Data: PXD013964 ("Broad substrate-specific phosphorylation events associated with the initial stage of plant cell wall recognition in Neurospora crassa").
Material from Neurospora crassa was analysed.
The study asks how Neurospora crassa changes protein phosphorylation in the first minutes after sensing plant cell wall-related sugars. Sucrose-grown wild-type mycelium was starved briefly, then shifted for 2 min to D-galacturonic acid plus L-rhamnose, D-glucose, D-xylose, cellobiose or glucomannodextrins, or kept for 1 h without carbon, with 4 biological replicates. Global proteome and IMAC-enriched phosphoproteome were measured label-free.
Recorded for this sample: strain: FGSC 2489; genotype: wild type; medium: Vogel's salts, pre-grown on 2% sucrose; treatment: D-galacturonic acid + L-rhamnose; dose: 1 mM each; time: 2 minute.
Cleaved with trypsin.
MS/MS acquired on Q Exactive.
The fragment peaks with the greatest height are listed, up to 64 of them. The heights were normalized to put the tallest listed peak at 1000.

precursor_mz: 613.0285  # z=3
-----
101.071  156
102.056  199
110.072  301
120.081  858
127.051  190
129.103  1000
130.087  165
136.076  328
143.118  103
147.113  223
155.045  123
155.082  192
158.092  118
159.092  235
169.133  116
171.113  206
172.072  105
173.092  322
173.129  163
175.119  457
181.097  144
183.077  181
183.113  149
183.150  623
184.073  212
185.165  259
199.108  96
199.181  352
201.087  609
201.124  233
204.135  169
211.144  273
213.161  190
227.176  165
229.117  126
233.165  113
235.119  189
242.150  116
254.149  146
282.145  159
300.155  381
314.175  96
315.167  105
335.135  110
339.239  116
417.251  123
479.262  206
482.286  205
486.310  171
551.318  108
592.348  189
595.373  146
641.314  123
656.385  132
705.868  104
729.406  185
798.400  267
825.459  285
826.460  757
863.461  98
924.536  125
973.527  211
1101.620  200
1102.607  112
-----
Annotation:
- y1+, 147.113
- y2+, 204.135
- y4+, 479.262
- y5+, 592.348
- y6+, 729.406
- y7+, 826.460
- y8+, 973.527
- y9+, 1101.620
- y9++, 551.318
- y11++, 656.385
- b2+, 201.087
- b3+, 300.155
- y1-H2O+, 129.103
- y1-NH3+, 130.087
- y3-NH3+, 315.167
- b2-H2O+, 183.077
- b3-H2O+, 282.145
- a1+, 102.056
- a2+, 173.092
- internal-PIK, 339.239
- internal-PIKF, 486.310
- immonium Q, 101.071
- immonium H, 110.072
- immonium F, 120.081
Best match: EAVLLPIKFPHLFQGK (confidence 0.99)
Mods: none | Monoisotopic mass: 1836.0662 Da | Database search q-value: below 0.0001 | Source protein: vesicle-fusing ATPase (NCU06942, Q7S0H4) | Position in protein: 153-168 | Protein's organism: Neurospora crassa | Measured neutral mass: 1836.064 Da